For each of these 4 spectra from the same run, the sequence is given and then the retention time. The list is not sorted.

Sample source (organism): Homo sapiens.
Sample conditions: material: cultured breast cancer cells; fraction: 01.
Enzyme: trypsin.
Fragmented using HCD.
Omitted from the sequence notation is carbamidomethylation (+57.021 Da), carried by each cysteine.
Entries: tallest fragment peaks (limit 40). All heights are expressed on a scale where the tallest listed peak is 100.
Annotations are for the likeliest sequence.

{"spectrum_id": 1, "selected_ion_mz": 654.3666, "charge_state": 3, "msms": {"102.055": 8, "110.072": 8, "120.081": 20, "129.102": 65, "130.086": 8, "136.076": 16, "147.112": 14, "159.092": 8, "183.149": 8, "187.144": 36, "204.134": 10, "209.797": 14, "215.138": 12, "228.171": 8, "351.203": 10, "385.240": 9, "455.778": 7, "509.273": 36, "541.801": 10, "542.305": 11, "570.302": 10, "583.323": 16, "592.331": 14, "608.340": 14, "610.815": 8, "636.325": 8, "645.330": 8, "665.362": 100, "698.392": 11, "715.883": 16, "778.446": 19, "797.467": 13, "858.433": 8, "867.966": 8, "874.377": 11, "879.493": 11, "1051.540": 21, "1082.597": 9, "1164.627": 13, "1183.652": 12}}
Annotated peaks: y1 = 147.112, y2 = 204.134, y3 = 351.203, y5 = 509.273, y6 = 608.340, y7 = 665.362, y8 = 778.446, y9 = 879.493, y11 = 1051.540, y12 = 1164.627, b2 = 228.171, b6 = 698.392, b7 = 797.467, b8²⁺ = 455.778, b10 = 1082.597, b10²⁺ = 541.801, b11 = 1183.652, b11²⁺ = 592.331, y1-H2O = 129.102, y1-NH3 = 130.086, b11-H2O²⁺ = 583.323, int TL-CO = 187.144, int TL = 215.138, imm H = 110.072, imm F = 120.081, imm Y = 136.076, b10²⁺ iso1 = 542.305
Putative IDs:
- VKIGHYVLGDTLGVGTFGK (secure, 99%)
Elution time: 84.7 minutes

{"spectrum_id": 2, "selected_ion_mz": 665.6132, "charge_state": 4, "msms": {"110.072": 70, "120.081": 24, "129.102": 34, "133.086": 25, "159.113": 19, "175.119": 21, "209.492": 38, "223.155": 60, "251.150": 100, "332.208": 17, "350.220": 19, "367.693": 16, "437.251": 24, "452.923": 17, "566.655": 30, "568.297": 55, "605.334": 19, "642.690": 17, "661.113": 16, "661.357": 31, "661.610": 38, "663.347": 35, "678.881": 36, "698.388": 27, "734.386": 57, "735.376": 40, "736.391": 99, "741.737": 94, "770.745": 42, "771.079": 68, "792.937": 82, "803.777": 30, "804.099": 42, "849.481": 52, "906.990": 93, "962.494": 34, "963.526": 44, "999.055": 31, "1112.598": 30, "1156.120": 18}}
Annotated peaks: y1 = 175.119, y4 = 568.297, y10²⁺ = 678.881, y10³⁺ = 452.923, y11²⁺ = 736.391, y12²⁺ = 792.937, y13²⁺ = 849.481, y13³⁺ = 566.655, y14²⁺ = 906.990, y15²⁺ = 963.526, y15³⁺ = 642.690, y16²⁺ = 999.055, y18³⁺ = 741.737, y19³⁺ = 770.745, y20³⁺ = 803.777, b2 = 251.150, b3 = 350.220, b4 = 437.251, b6 = 663.347, b7 = 734.386, b7²⁺ = 367.693, b9 = 962.494, b3-H2O = 332.208, a2 = 223.155, precursor-H2O⁴⁺ = 661.113, precursor-NH3⁴⁺ = 661.357, imm H = 110.072, precursor-NH3⁴⁺ iso1 = 661.610, y19³⁺ iso1 = 771.079
Putative IDs:
- HLVSPEALDLLDKLLRYDHQQR (secure, 99%)
Elution time: 107.5 minutes

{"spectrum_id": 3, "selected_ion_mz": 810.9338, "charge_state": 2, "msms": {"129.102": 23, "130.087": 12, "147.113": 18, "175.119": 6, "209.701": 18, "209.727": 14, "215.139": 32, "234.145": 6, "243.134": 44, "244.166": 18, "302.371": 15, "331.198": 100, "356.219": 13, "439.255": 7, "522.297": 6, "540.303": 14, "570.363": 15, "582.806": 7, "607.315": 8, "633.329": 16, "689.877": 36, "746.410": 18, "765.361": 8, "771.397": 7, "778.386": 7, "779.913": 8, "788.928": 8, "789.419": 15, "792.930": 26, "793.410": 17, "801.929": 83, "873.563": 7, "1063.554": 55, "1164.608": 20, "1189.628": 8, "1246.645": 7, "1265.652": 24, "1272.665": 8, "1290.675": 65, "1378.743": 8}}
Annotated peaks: y1 = 147.113, y2 = 234.145, y3 = 331.198, y9 = 1063.554, y10 = 1164.608, y10²⁺ = 582.806, y11 = 1265.652, y11²⁺ = 633.329, y12 = 1378.743, y12²⁺ = 689.877, y13²⁺ = 746.410, b2 = 243.134, b3 = 356.219, b10 = 1189.628, b11 = 1290.675, y1-H2O = 129.102, y1-NH3 = 130.087, b4-H2O = 439.255, b5-H2O = 540.303, b11-H2O = 1272.665, a2 = 215.139, precursor-H2O²⁺ = 801.929
Putative IDs:
- EILTTPNRYTTPSK (secure, 99%)
Elution time: 48.4 minutes

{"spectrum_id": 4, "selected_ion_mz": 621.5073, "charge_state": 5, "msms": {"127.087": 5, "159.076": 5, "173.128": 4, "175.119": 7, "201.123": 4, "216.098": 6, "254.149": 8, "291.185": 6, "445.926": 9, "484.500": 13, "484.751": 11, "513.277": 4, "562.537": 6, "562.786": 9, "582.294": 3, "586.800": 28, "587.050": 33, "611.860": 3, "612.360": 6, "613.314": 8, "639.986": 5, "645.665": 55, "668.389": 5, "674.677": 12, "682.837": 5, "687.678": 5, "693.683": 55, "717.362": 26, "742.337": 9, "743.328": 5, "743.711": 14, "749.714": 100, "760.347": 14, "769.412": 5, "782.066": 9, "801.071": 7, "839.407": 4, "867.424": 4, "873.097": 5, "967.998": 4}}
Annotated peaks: y1 = 175.119, y4²⁺ = 291.185, y10²⁺ = 668.389, y10³⁺ = 445.926, y12²⁺ = 769.412, y12³⁺ = 513.277, y15³⁺ = 613.314, y16²⁺ = 967.998, y16³⁺ = 645.665, y17³⁺ = 674.677, y18³⁺ = 693.683, y19³⁺ = 717.362, y20³⁺ = 749.714, y21³⁺ = 782.066, y22³⁺ = 801.071, y23³⁺ = 839.407, y24³⁺ = 873.097, b2 = 159.076, b8 = 760.347, b3-H2O = 254.149, b8-H2O = 742.337, b8-NH3 = 743.328, int SL-CO = 173.128, int SL = 201.123, int SQ = 216.098
Putative IDs:
- ASLSQTDGPPAGSPGQDSDLRQELDRLHR (secure, 99%)
Elution time: 68.6 minutes